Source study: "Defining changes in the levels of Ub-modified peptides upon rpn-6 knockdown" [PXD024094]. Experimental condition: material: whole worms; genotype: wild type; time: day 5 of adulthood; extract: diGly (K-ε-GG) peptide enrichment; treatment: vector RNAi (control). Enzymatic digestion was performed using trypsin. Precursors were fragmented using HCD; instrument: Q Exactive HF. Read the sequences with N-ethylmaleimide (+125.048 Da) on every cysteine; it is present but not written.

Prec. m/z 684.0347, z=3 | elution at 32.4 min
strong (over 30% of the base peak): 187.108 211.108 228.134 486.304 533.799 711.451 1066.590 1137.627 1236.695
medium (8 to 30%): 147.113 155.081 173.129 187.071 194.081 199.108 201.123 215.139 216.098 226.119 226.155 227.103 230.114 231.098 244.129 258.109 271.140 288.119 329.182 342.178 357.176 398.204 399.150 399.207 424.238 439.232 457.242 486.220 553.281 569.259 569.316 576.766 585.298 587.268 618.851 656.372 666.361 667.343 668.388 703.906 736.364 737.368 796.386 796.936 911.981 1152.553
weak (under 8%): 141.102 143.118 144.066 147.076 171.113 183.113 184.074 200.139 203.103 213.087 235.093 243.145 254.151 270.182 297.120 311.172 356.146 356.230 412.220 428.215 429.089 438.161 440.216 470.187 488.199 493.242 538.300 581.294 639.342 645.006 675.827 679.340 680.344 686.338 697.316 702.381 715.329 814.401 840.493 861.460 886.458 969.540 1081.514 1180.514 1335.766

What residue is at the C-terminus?
That is lysine (K).

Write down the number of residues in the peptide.
It contains 18 residues.

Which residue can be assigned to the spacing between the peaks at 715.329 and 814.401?
Spacing 99.072 -> valine (V), residue mass 99.068.

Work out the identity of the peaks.
147.11 = y1 +K | 486.30 = y3 +PK[+114.0429] | 711.45 = y5 +PK | 356.23 = y5(2+) | 840.49 = y6 +E | 969.54 = y7 +E | 1066.59 = y8 +P | 533.80 = y8(2+) | 1137.63 = y9 +A | 569.32 = y9(2+) | 1236.70 = y10 +V | 618.85 = y10(2+) | 1335.77 = y11 +V | 668.39 = y11(2+) | 703.91 = y12(2+) +A | 796.94 = y14(2+) +GE | 861.46 = y15(2+) +E | 911.98 = y16(2+) +T | 228.13 = b2 +VQ | 329.18 = b3 +T | 715.33 = b7 | 814.40 = b8 +V | 211.11 = b2-17 | 311.17 = b3-18 | 440.22 = b4-18 | 697.32 = b7-18 | 796.39 = b8-18 | 200.14 = a2 | 143.12 = int(AV-28) | 171.11 = int(AV) | 187.07 = int(EG) | 199.11 = int(PE-28) | 203.10 = int(TE-28) | 213.09 = int(TE-18) | 226.16 = int(PK) | 227.10 = int(PE) | 230.11 = int(QT) | 231.10 = int(TE) | 258.11 = int(GEA) | 270.18 = int(AVV) | 288.12 = int(TEG) | 356.15 = int(PEE) | 357.18 = int(GEAV) | 581.29 = int(PEEPK)

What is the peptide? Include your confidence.
* VQTEGEAVVAPEEPKPK[+114.0429]K: 90%